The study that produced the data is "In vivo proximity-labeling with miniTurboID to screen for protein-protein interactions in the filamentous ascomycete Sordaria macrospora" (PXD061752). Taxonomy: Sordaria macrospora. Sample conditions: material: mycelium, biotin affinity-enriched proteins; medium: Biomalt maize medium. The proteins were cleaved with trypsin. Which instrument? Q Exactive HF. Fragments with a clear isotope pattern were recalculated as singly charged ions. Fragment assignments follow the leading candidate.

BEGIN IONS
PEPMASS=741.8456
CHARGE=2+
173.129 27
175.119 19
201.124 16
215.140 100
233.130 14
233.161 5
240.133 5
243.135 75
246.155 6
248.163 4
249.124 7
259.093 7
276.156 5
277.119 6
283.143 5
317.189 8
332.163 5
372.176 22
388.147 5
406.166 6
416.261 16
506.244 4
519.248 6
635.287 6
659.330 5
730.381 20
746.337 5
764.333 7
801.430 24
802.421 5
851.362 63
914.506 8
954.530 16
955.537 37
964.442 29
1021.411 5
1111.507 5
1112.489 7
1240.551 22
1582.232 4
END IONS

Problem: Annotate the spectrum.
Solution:
  215.140 a(2)
  243.135 b(2)
  851.362 y(7)
  964.442 y(8)
  173.129 internal LS-CO
  1240.551 y(10)
  372.176 b(3)
  201.124 internal LS
  259.093 internal EE
  249.124 internal EF-CO
  764.333 y(6)
  635.287 y(5)
  277.119 internal EF
  519.248 b(4)
  1111.507 y(9)
  276.156 y(2)
  506.244 y(4)

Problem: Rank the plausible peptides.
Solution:
- IEEFLSEEETEK: 99%

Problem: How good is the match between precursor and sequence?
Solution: m/z calculated: 741.8459. Resulting error: -0.5 ppm.